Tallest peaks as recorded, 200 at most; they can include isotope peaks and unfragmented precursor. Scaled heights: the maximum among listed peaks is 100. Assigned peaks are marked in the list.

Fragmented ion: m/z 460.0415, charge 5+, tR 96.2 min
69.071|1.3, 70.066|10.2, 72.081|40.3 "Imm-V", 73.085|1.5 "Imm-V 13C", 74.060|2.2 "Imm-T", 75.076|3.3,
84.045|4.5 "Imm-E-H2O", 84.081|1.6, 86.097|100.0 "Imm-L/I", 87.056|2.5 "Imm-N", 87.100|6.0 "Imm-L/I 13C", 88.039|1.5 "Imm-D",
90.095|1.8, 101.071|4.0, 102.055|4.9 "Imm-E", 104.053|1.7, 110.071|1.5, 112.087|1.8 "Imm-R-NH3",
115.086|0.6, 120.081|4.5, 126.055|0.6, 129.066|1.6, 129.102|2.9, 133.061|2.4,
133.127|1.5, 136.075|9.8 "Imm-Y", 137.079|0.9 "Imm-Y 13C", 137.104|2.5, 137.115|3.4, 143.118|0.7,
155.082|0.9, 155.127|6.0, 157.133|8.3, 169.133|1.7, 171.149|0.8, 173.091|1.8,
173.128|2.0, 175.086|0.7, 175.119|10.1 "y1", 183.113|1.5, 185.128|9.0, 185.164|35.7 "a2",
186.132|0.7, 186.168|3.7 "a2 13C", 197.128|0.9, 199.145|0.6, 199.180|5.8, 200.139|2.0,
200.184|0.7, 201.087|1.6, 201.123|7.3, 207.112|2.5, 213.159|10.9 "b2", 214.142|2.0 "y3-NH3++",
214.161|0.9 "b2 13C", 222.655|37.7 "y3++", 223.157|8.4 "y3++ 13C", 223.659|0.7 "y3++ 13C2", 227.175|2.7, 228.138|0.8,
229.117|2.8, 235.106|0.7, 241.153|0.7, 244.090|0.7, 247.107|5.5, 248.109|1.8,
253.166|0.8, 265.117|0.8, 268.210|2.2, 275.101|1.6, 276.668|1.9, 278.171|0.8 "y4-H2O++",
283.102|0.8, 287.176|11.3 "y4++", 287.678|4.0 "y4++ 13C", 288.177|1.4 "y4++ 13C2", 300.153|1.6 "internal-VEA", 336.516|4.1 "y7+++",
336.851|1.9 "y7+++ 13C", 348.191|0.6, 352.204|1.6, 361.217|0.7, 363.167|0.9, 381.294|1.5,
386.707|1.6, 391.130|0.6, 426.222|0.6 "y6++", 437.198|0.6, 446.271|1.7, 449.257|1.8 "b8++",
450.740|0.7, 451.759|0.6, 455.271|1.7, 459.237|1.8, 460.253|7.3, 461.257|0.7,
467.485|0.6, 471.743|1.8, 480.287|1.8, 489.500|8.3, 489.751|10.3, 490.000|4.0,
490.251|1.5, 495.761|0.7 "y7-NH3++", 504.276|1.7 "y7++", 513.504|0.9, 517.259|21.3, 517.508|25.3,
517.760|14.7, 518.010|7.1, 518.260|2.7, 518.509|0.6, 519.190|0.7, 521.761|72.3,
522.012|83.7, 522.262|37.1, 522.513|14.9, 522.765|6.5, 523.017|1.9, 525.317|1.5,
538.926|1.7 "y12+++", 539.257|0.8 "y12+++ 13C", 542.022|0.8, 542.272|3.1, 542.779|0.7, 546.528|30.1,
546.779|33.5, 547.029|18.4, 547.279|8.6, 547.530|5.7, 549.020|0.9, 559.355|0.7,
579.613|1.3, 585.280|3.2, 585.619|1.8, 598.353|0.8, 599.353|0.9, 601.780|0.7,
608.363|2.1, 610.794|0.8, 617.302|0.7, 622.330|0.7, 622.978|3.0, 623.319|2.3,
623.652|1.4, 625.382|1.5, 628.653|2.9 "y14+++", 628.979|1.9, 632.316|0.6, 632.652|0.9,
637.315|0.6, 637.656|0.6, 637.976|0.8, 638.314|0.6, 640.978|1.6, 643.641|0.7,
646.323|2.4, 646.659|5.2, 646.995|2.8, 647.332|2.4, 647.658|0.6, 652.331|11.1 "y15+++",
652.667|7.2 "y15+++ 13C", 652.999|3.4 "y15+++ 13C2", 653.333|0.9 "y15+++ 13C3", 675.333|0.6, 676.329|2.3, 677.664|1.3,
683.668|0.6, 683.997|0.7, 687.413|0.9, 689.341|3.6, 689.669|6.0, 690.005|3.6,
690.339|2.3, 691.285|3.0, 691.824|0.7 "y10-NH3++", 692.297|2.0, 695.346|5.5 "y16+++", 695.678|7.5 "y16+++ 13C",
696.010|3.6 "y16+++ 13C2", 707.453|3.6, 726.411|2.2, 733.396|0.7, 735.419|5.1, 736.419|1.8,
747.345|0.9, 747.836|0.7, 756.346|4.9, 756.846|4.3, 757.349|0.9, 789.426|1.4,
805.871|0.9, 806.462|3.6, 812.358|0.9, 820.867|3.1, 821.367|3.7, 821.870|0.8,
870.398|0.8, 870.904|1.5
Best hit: LVEAIRTNYNDRYDEIRR [98%]
Chemical formula: C98H158N32O32 | Mass error: -0.4 ppm | Bonds covered: 10 of 17 | Taxon: Homo sapiens | Measured neutral mass: 2295.171 Da

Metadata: The sample originates from Homo sapiens. SILAC-labelled U2OS cells treated with proteasome inhibitor or control; subcellular fractionation (cytosol, nucleus, membrane, cytoskeleton, total lysate); protein/peptide fractionation; trypsin digestion; LC-MS/MS on Q Exactive. Conditions of this sample: strain: U2OS; material: cells; method: SILAC labelling, Q Exactive. Digestion enzyme: trypsin. MS/MS fragmentation: HCD.